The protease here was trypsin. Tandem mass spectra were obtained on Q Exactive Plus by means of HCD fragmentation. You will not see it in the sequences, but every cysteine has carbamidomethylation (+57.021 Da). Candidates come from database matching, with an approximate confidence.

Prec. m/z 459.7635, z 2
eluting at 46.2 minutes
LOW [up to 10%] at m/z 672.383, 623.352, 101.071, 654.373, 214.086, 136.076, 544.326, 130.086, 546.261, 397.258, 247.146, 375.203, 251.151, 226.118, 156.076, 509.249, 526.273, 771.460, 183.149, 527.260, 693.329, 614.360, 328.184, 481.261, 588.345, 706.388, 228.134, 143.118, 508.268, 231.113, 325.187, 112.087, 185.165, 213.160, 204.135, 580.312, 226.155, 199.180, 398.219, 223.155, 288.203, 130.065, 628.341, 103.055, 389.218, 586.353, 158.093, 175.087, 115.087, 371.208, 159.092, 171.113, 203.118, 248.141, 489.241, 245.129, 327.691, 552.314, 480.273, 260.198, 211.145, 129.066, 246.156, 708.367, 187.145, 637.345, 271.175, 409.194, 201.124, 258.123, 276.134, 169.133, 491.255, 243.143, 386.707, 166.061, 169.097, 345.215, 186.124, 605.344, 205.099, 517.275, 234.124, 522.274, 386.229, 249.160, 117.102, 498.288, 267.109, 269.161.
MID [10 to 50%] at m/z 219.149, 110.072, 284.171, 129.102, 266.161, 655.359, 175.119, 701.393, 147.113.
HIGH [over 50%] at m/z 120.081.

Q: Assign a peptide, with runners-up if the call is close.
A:
#1 FVQFIHK (confidence 99%)

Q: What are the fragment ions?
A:
mz,ion
147.113,y1 +K
284.171,y2 +H
397.258,y3 +I
544.326,y4 +F
672.383,y5 +Q
771.460,y6 +V
386.229,y6++
247.146,b2 +FV
375.203,b3 +Q
522.274,b4 +F
386.707,b6++ +IH
129.102,y1-H2O
130.086,y1-NH3
266.161,y2-H2O
655.359,y5-NH3
328.184,y5-NH3++
219.149,a2
223.155,internal-IH-CO
228.134,internal-VQ
248.141,internal-QF-CO
251.151,internal-IH
276.134,internal-QF
389.218,internal-QFI
398.219,internal-FIH
101.071,imm Q
110.072,imm H
120.081,imm F

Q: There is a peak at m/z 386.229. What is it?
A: For m/z 386.229, the assignment is y6++: the last 6 residues (VQFIHK), charge 2+.